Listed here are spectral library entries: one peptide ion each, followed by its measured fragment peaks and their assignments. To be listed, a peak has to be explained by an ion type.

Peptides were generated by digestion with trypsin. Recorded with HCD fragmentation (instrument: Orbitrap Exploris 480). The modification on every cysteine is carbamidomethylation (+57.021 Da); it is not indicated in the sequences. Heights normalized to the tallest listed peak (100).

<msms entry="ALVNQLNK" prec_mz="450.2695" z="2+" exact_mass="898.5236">
<MZ>129.102 130.086 147.113 157.133 185.128 185.164 213.159 214.118 242.150 243.108 243.144 244.129 261.155 284.196 342.177 356.193 374.239 414.750 455.260 470.235 484.288 485.270 502.299 599.314 616.342 698.381 715.409 828.493</MZ>
<rel>16 5 8 100 47 9 3 6 2 18 2 4 21 2 18 8 14 2 5 2 3 7 8 11 44 6 59 4</rel>
<ion>"y1-H2O" "y1-NH3" "y1" "a2" "b2" "LV-CO internal" "LV internal" "VN internal" "QL internal" "NQ internal" "y2-H2O" "y2-NH3" "y2" "b3" "VNQ internal" "NQL internal" "y3" "y7(2+)" "LVNQ internal" "NQLN internal" "y4-H2O" "y4-NH3" "y4" "y5-NH3" "y5" "y6-NH3" "y6" "y7"</ion>
</msms>
Est. probability: 99%

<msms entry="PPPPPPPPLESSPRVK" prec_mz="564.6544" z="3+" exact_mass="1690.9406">
<MZ>167.118 195.113 292.166 341.193 361.223 389.218 458.275 482.308 486.271 499.335 534.289 555.320 583.324 586.368 603.847 652.375 673.399 784.430 802.442 915.526 1012.578 1109.631</MZ>
<rel>10 33 100 38 5 78 5 3 18 18 4 10 6 11 5 6 38 4 37 18 33 10</rel>
<ion>"a2" "b2" "b3" "SPR internal" "a4" "b4" "a5" "y4-NH3" "b5" "y4" "PPPLE internal" "y10(2+)" "b6" "y5" "y11(2+)" "y12(2+)" "y6" "y7-H2O" "y7" "y8" "y9" "y10"</ion>
</msms>
Est. probability: 99%